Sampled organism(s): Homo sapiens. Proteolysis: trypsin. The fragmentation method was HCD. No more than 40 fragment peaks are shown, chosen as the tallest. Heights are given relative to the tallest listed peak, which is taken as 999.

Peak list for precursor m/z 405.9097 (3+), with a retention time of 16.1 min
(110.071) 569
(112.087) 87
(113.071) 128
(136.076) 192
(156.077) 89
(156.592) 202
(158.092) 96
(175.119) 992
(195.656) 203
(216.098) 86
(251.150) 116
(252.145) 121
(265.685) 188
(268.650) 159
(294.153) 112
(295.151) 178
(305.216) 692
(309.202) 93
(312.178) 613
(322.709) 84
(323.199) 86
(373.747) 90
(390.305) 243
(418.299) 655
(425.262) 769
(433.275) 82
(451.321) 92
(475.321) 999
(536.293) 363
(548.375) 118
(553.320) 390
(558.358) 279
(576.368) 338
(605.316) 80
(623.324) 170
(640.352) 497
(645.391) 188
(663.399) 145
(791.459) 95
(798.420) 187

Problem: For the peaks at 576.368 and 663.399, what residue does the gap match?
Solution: Spacing 87.031 -> serine (S), residue mass 87.032.

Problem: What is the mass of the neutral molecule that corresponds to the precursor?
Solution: 1214.707 Da, obtained as 3 × (m/z − 1.00728).

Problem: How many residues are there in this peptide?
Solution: The peptide has 8 residues.

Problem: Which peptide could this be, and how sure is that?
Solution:
  [TMTpro]-LGTSQLHR: almost certain, 99%

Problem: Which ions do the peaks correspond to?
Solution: 175.119 is y1, 312.178 is y2, 156.592 is y2^2+, 425.262 is y3, 553.320 is y4, 640.352 is y5, 798.420 is y7, 418.299 is b1, 475.321 is b2, 576.368 is b3, 663.399 is b4, 791.459 is b5, 158.092 is y1-17, 295.151 is y2-17, 536.293 is y4-17, 268.650 is y4-17^2+, 623.324 is y5-17, 558.358 is b3-18, 645.391 is b4-18, 390.305 is a1, 548.375 is a3, 216.098 is internal-SQ, 251.150 is internal-LH, 110.071 is H immonium, 112.087 is R-17 immonium, 305.216 is tag ion